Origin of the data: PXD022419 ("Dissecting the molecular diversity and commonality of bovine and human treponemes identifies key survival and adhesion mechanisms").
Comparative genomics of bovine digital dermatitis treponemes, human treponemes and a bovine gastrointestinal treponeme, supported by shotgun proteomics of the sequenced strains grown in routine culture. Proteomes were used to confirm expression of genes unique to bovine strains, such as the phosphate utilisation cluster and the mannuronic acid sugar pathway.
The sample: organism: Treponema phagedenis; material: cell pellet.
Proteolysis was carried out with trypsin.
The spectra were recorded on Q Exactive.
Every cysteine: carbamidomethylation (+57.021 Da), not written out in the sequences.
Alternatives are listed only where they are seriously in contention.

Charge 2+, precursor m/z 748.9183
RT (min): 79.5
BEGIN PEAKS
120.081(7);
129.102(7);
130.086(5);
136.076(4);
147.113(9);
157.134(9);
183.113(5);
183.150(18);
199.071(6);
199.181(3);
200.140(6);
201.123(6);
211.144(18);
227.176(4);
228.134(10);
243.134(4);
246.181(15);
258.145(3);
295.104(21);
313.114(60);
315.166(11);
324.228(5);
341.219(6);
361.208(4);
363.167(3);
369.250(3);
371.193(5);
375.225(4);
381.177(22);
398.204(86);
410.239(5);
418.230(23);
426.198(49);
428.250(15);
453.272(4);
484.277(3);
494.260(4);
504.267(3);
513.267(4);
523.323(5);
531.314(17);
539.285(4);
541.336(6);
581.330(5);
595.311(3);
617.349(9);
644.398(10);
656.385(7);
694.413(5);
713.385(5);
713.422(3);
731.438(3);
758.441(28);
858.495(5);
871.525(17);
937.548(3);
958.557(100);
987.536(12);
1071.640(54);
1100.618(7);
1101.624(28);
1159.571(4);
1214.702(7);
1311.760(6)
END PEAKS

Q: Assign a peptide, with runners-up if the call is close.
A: [Gln->pyro-Glu]-QSNIISINLLGDVK
How sure: high, 99%

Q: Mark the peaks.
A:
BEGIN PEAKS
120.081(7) unassigned;
129.102(7) y1-H2O;
130.086(5) y1-NH3;
136.076(4) unassigned;
147.113(9) y1;
157.134(9) unassigned;
183.113(5) int. IS-H2O;
183.150(18) unassigned;
199.071(6) b2;
199.181(3) int. II-CO;
200.140(6) int. NI-CO;
201.123(6) int. IS;
211.144(18) unassigned;
227.176(4) int. II;
228.134(10) int. NI;
243.134(4) unassigned;
246.181(15) y2;
258.145(3) unassigned;
295.104(21) b3-H2O;
313.114(60) b3;
315.166(11) int. SNI;
324.228(5) unassigned;
341.219(6) int. NII;
361.208(4) y3;
363.167(3) unassigned;
369.250(3) unassigned;
371.193(5) unassigned;
375.225(4) unassigned;
381.177(22) unassigned;
398.204(86) a4;
410.239(5) unassigned;
418.230(23) y4;
426.198(49) b4;
428.250(15) int. SNII;
453.272(4) unassigned;
484.277(3) unassigned;
494.260(4) unassigned;
504.267(3) unassigned;
513.267(4) unassigned;
523.323(5) unassigned;
531.314(17) y5;
539.285(4) b5;
541.336(6) unassigned;
581.330(5) unassigned;
595.311(3) unassigned;
617.349(9) unassigned;
644.398(10) y6;
656.385(7) unassigned;
694.413(5) unassigned;
713.385(5) unassigned;
713.422(3) unassigned;
731.438(3) unassigned;
758.441(28) y7;
858.495(5) unassigned;
871.525(17) y8;
937.548(3) unassigned;
958.557(100) y9;
987.536(12) unassigned;
1071.640(54) y10;
1100.618(7) unassigned;
1101.624(28) unassigned;
1159.571(4) unassigned;
1214.702(7) unassigned;
1311.760(6) unassigned
END PEAKS